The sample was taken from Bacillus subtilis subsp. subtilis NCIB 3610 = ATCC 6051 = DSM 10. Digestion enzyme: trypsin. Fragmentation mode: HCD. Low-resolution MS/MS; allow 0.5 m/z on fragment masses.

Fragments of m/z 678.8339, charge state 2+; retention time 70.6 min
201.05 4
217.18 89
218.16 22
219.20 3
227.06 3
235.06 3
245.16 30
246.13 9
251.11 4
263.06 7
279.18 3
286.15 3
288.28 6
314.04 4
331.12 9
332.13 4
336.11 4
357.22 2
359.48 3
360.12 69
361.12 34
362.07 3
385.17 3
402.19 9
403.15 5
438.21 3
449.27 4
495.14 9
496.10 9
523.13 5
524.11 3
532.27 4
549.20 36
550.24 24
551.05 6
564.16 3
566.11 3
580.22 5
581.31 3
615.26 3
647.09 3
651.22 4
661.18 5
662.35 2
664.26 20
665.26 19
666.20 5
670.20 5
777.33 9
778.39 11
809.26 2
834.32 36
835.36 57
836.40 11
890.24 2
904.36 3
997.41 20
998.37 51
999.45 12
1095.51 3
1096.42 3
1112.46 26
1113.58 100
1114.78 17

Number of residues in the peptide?
It contains 12 residues.

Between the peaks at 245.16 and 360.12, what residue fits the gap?
The peaks are 114.96 apart, matching aspartate (D) with residue mass 115.03.

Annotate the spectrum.
331.12,y3 +GVR
402.19,y4 +A
549.20,y5 +F
664.26,y6 +D
777.33,y7 +L
834.32,y8 +G
997.41,y9 +Y
1112.46,y10 +D
245.16,b2 +PF
360.12,b3 +D
523.13,b4 +Y
580.22,b5 +G
314.04,y3-NH3
385.17,y4-NH3
532.27,y5-NH3
1095.51,y10-NH3
227.06,b2-H2O
217.18,a2
495.14,a4

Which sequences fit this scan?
{"PFDYGLDFAGVR": "99%"}

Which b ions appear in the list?
b2, b3, b4 and b5.

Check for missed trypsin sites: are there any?
No missed sites.

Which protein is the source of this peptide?
Dimodular nonribosomal peptide synthase (dhbF, P45745), residues 354 to 365.

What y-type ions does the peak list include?
y3, y4, y5, y6, y7, y8, y9 and y10.